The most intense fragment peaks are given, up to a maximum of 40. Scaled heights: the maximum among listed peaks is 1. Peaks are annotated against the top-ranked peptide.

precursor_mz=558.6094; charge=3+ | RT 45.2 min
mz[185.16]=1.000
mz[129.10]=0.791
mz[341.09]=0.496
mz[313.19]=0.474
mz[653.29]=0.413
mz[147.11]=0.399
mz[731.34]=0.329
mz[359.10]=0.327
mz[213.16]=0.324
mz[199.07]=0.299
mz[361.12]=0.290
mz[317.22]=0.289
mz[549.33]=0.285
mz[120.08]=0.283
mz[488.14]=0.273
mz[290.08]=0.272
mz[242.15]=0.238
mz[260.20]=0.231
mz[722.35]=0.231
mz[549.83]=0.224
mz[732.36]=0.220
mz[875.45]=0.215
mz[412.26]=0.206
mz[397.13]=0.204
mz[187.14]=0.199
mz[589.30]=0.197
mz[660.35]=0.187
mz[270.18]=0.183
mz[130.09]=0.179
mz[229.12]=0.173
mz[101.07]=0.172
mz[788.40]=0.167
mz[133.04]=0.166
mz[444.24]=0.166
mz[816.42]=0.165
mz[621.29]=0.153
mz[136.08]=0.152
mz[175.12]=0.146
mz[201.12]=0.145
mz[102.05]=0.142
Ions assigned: 175.12 [y1] | 653.29 [y13++] | 731.34 [y15++] | 213.16 [b2] | 270.18 [b3] | 621.29 [y13-CH4SO++] | 185.16 [a2] | 136.08 [imm Y]
Proposed sequence: VIGVGGGGGNAVNHM[Oxidation]YR
Chance of being right: 90%
PTMs: oxidation on M15; Order not fixed by the main ion series: V1-I2, G5-Y16

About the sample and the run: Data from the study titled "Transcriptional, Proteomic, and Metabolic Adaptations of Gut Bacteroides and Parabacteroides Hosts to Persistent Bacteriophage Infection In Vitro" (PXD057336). Digestion: trypsin. Data were collected with HCD fragmentation on Orbitrap Exploris 480.